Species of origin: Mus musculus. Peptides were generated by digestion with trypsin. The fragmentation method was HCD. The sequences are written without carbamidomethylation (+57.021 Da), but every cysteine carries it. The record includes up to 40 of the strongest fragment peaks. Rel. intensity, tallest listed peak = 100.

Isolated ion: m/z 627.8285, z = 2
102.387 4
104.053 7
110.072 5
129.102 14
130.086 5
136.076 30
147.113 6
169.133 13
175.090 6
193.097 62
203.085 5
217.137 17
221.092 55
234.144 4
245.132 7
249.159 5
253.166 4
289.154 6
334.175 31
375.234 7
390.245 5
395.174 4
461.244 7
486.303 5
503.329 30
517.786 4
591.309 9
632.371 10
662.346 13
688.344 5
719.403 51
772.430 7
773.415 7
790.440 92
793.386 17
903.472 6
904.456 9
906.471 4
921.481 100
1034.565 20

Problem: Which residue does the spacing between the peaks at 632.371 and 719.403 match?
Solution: Subtraction gives 87.032, which matches the residue mass of serine (S) (87.032).

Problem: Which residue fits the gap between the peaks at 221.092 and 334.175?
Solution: They sit 113.083 apart, and that matches leucine or isoleucine (L/I) (residue mass 113.084).

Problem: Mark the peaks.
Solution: imm(M) at 104.05, y1-H2O at 129.10, y1-NH3 at 130.09, imm(Y) at 136.08, y1 at 147.11, internal MA-CO at 175.09, a2 at 193.10, internal MA at 203.09, internal IM-CO at 217.14, b2 at 221.09, y2 at 234.14, internal IM at 245.13, b3 at 334.18, y3 at 390.25, y8++ at 461.24, y4-NH3 at 486.30, y4 at 503.33, y9++ at 517.79, y5 at 632.37, y6 at 719.40, y7-H2O at 772.43, y7-NH3 at 773.42, y7 at 790.44, y8-H2O at 903.47, y8-NH3 at 904.46, y8 at 921.48, y9 at 1034.57

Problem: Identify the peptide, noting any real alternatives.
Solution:
1) GYIMASELRSK - secure, 99%

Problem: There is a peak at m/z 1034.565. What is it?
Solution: m/z 1034.565 is due to y9, that is, the last 9 residues (IMASELRSK), charge 1+.